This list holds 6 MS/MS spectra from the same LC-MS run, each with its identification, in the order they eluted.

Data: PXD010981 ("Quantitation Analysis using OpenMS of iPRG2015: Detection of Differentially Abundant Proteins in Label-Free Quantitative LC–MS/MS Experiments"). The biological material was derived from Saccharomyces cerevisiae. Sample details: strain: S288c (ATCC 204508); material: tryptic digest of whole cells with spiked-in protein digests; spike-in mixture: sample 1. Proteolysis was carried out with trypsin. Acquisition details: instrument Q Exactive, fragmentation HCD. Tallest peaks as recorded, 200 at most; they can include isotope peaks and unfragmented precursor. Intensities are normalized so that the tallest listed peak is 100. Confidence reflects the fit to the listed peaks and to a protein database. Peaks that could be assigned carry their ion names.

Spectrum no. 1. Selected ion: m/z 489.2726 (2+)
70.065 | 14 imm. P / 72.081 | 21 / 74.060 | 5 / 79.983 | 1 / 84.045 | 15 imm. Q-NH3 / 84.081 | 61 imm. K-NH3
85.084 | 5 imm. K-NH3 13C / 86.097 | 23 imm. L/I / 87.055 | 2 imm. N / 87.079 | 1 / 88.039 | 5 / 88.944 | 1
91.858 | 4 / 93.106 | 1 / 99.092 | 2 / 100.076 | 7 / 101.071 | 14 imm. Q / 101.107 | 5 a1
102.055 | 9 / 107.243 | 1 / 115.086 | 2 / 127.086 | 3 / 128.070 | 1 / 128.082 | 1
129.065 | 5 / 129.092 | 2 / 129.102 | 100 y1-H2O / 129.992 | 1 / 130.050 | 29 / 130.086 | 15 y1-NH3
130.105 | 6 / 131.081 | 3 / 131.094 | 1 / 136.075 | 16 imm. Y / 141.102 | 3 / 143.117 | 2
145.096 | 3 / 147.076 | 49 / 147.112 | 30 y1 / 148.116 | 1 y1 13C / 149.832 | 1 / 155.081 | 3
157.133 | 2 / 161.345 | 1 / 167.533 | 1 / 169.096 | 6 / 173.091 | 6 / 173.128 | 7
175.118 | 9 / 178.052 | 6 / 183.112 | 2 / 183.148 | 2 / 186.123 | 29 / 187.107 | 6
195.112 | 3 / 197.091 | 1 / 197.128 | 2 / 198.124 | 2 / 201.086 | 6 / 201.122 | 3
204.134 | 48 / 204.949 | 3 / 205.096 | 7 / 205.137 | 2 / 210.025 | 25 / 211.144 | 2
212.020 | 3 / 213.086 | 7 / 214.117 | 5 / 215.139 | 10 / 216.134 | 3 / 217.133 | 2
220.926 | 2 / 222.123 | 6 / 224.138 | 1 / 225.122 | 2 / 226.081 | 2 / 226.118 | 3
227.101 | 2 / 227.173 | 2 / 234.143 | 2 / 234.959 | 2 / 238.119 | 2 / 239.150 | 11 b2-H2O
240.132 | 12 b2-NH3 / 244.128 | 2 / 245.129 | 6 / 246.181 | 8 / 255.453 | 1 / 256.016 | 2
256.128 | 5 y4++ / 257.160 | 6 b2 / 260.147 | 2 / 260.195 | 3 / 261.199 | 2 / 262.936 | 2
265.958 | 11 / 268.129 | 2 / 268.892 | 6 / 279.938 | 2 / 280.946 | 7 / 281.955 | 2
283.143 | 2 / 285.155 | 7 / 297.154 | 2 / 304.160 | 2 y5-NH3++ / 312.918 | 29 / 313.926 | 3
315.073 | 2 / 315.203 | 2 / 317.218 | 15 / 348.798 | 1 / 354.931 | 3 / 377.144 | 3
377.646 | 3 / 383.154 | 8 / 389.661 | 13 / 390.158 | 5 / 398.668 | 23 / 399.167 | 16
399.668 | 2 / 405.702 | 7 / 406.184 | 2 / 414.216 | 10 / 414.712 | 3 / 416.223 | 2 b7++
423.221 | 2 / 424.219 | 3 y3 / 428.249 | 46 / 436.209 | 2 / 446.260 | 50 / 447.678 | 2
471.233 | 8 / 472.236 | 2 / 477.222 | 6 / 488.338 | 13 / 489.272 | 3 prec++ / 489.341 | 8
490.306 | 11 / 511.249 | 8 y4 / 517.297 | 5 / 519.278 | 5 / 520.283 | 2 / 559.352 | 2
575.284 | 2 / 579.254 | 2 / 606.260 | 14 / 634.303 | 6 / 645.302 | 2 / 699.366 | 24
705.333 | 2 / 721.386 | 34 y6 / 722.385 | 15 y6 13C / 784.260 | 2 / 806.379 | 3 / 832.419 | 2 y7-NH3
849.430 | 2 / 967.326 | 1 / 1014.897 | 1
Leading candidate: KQPLSNYK (prob. 0.95)
Matched intensity: 32% | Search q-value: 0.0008

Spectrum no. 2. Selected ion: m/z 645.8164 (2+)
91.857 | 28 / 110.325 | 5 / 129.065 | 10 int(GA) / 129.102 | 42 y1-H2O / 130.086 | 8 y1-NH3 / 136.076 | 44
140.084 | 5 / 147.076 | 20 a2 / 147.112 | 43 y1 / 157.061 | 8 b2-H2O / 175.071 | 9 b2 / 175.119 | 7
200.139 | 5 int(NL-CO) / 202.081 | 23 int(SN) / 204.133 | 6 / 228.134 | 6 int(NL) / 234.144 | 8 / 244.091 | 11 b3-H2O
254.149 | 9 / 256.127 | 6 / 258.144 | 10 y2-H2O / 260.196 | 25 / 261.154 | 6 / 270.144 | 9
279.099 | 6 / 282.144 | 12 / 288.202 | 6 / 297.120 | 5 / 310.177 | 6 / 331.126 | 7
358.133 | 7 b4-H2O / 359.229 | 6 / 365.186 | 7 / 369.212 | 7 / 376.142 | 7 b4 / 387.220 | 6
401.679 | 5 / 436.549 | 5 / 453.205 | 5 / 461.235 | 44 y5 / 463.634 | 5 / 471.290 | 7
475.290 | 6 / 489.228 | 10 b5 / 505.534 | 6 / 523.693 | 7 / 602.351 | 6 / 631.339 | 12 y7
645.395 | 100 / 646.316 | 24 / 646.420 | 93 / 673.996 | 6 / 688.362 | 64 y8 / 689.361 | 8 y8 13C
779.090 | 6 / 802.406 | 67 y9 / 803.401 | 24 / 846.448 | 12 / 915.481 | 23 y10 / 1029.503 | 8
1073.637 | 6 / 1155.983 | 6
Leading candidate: SSSNLNGGLGGAEK (prob. 0.99)
Matched intensity: 44% | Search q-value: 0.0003

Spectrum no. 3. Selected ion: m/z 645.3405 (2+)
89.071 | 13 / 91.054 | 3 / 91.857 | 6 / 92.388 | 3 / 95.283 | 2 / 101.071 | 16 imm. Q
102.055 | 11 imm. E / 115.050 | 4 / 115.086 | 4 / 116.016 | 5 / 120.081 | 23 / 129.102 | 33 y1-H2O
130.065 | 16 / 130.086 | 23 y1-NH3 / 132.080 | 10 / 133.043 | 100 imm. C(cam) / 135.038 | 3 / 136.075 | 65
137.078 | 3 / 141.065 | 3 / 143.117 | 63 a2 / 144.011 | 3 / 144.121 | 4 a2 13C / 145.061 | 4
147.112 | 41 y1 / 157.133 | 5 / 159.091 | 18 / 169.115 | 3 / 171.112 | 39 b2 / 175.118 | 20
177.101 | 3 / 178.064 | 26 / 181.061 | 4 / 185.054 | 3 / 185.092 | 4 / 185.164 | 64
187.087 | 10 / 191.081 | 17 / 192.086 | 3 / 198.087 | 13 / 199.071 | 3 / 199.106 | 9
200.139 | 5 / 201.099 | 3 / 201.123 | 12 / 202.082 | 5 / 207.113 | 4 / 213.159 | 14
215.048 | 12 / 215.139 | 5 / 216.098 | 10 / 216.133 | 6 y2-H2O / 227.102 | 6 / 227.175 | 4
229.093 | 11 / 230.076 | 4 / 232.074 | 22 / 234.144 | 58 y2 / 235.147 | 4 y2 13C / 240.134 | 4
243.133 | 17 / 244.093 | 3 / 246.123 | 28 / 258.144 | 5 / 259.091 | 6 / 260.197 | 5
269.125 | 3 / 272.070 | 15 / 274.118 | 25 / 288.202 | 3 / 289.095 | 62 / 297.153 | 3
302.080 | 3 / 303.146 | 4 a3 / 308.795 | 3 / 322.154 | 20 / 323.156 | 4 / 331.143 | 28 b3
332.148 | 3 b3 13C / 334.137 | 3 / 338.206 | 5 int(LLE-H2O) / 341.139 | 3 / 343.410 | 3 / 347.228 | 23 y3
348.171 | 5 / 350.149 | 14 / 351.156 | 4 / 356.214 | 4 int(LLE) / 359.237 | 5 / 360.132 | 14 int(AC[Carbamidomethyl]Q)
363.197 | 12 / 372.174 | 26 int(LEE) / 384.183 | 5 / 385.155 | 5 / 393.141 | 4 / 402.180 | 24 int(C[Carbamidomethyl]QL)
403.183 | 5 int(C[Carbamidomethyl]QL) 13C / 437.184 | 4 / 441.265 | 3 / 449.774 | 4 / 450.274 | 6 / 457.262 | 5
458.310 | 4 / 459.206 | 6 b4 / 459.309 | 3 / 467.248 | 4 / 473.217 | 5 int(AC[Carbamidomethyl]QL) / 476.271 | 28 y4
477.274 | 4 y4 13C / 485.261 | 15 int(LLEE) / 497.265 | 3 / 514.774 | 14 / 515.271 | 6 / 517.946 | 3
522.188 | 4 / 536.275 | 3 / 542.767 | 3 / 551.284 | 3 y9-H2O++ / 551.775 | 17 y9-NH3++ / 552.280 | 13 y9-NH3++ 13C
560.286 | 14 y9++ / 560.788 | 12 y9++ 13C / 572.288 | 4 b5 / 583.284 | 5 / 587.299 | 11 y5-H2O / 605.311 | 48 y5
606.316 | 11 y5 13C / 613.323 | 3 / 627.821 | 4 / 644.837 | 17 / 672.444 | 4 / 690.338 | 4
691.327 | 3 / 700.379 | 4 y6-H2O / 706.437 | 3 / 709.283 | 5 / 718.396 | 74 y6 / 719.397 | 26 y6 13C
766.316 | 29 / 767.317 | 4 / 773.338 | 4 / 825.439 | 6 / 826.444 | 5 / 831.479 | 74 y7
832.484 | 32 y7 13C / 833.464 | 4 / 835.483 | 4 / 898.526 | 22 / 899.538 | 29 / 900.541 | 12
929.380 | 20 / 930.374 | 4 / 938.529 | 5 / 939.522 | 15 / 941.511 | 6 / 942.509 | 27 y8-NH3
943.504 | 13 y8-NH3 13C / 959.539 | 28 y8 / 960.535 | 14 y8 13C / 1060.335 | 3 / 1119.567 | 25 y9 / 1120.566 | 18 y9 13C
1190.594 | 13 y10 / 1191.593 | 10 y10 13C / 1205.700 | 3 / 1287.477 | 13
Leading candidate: VAC[Carbamidomethyl]QLLEEISK (prob. 0.99)
Matched intensity: 50% | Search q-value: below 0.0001

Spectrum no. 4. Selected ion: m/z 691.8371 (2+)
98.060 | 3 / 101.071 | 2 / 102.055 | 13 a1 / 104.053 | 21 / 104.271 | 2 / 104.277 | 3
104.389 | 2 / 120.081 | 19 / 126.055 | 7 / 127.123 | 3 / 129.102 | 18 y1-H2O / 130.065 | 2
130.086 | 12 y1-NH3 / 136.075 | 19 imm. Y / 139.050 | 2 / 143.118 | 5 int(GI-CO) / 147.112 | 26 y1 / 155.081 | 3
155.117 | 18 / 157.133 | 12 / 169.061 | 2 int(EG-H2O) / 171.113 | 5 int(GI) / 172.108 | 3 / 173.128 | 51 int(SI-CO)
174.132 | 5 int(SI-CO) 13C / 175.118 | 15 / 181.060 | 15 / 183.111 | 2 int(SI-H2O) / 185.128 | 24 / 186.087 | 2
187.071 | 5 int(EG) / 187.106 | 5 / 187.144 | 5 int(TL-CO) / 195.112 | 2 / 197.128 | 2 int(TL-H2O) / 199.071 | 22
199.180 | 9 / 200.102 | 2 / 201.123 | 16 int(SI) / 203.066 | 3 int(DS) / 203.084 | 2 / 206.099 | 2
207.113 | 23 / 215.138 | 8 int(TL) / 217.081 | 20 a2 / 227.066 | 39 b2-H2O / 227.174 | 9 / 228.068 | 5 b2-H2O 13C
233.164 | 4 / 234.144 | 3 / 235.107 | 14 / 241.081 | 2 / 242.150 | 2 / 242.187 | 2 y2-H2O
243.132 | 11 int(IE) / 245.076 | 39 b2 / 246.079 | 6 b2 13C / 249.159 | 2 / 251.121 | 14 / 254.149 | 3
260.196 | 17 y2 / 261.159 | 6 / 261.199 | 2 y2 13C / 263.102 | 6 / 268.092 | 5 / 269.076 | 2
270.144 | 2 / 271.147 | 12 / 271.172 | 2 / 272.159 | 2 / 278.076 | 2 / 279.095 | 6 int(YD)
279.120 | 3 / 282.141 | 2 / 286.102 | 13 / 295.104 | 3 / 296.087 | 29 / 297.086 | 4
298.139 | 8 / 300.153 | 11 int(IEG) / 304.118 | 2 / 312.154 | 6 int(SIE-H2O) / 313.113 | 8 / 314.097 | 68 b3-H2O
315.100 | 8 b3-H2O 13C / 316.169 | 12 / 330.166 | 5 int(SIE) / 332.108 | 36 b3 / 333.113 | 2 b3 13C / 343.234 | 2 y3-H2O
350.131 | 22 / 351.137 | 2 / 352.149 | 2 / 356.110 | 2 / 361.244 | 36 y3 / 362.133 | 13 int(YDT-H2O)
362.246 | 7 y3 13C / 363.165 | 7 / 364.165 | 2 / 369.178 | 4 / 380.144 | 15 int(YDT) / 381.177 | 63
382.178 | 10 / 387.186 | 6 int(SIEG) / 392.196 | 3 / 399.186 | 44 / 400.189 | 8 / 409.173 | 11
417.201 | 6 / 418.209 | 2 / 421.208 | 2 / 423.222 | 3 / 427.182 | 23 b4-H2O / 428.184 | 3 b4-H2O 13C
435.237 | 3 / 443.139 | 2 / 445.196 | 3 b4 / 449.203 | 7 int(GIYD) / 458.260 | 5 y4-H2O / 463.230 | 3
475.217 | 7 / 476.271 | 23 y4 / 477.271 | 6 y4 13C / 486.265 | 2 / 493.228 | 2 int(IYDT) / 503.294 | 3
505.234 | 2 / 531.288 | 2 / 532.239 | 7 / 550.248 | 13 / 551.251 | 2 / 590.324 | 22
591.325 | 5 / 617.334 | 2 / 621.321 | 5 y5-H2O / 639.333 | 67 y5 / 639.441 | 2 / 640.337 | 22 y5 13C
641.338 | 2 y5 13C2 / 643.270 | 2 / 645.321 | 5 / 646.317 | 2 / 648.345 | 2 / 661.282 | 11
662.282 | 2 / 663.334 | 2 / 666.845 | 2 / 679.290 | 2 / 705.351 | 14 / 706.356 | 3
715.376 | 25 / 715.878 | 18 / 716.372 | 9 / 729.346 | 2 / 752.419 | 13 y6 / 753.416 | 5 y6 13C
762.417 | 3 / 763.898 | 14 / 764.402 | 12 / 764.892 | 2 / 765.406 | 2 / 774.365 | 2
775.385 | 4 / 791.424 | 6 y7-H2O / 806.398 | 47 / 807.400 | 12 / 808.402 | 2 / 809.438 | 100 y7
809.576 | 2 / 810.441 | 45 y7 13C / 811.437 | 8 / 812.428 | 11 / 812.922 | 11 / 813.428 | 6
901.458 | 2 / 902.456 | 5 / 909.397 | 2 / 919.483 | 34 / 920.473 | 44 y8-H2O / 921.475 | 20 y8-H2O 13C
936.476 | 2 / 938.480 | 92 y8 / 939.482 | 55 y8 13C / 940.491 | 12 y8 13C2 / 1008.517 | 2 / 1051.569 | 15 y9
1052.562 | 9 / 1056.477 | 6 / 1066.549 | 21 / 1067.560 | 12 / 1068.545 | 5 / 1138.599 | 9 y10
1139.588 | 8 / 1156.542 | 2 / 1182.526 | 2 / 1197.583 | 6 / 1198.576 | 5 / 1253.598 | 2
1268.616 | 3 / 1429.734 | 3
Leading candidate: EDSIEGIYDTLK (prob. 0.99)
Matched intensity: 53% | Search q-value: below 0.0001

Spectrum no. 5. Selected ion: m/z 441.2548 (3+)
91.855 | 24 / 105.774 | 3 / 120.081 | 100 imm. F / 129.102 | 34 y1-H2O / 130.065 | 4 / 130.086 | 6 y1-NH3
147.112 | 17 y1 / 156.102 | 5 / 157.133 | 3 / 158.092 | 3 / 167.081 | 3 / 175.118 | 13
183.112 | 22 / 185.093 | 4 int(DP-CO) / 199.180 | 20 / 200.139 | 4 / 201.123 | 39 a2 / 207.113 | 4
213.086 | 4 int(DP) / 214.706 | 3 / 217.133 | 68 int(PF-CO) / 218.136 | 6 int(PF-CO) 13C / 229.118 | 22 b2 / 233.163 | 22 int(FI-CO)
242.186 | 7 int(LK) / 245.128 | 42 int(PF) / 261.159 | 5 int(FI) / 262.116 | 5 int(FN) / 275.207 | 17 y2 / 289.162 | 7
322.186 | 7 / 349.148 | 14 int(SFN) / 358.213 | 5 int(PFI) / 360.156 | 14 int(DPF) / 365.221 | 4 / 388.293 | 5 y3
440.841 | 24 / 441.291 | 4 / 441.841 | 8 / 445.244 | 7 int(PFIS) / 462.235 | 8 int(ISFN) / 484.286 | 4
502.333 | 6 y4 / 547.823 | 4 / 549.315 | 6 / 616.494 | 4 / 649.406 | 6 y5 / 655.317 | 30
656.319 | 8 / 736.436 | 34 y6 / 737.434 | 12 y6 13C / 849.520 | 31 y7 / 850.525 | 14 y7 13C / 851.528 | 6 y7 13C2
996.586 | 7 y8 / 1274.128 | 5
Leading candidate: IDPFISFNLKK (prob. 0.99)
Matched intensity: 71% | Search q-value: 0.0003

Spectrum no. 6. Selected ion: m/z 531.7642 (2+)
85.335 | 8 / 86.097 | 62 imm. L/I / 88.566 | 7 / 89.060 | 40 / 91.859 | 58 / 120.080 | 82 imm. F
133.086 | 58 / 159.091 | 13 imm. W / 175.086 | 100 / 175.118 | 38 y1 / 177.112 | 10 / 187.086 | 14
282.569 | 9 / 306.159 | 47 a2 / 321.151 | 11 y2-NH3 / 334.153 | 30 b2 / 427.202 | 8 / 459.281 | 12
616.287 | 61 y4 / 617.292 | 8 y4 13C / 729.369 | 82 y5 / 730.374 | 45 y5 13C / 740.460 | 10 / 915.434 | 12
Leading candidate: FWIFMYR (prob. 0.95)
Matched intensity: 58% | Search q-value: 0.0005